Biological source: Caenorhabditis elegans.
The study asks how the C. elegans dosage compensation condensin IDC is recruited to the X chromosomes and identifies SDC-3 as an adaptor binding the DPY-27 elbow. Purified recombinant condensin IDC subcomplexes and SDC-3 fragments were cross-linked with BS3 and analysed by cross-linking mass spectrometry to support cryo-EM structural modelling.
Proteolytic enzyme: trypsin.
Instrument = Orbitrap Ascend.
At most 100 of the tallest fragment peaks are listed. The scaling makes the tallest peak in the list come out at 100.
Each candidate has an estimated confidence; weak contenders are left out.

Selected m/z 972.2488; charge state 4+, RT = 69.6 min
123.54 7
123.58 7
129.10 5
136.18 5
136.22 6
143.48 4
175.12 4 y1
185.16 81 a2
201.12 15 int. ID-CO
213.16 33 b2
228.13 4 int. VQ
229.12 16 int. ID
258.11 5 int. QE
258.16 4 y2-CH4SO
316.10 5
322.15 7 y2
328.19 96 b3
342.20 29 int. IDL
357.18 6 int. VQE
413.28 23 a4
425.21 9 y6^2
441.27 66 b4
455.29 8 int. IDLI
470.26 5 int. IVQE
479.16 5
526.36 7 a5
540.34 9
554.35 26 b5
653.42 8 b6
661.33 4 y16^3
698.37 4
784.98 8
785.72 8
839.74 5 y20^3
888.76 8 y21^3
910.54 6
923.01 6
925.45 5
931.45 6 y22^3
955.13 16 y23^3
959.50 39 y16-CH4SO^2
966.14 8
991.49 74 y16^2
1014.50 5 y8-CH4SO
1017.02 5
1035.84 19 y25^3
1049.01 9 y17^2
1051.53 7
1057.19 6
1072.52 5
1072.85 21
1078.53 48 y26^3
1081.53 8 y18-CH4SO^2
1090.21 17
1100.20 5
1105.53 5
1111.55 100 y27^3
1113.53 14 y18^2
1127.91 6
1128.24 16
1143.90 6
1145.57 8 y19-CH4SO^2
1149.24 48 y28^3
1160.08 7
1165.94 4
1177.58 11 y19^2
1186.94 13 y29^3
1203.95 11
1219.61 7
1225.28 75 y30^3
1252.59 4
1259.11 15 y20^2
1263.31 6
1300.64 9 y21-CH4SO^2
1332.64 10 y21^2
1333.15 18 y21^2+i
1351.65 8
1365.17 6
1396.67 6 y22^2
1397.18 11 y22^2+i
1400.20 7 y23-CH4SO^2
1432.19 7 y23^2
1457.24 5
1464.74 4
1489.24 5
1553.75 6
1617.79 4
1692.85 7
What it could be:
#1 VIDLIVQELAQFYKEDPNALFTLFNDRIEEM(ox)R - 0.99
Modified residues: oxidation on M31; Elemental formula: C176H273N43O54S; Intensity explained: 79%; Cleavages seen: 17 of 31; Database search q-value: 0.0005; Protein: Condensin complex subunit capg-1 (capg-1, G5EFJ4); Protein's organism: Caenorhabditis elegans; Residues the ladder does not order: V1-I2, E8-L9, P17-D26, R27-E30